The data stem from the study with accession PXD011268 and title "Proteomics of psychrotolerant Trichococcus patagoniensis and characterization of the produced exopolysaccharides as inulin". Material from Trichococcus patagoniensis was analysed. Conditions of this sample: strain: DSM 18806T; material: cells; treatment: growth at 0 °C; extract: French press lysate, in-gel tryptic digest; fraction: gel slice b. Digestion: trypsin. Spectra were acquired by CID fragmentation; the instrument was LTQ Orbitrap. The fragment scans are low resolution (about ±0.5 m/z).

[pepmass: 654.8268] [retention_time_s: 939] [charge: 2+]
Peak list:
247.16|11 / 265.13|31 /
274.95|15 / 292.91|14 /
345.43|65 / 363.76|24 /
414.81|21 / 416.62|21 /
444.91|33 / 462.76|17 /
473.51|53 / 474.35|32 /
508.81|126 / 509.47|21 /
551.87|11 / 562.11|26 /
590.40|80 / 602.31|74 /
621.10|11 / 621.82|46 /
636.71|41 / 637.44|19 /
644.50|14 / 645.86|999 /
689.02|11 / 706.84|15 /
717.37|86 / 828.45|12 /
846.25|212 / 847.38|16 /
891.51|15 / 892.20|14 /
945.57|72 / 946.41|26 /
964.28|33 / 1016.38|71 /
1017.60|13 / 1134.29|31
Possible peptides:
- EYAVEDKEGIR | very high, 99%
Mods: none
Formula: C56H89N15O21
Calculated monoisotopic mass: 1307.6357 Da
Precursor error: +2.5 ppm
Intensity explained: 75%
Bonds covered: 7 of 10
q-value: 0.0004
Protein: Phenylalanine--tRNA ligase beta subunit (pheT, A0A2T5IKM8)
Protein positions: 531-541
Precursor neutral mass: 1307.639 Da
Residues whose order the peaks leave open: A3-V4, K7-E8, G9-I10
Assignments:
p-H2O++: 645.86
y(7): 846.25
y(9)++: 508.81
y(6): 717.37
y(10)++: 590.40
y(5): 602.31
y(9): 1016.38
b(4)-H2O: 444.91
b(8): 964.28
b(10): 1134.29
a(2): 265.13
y(7)-H2O++: 414.81
y(7) 13C: 847.38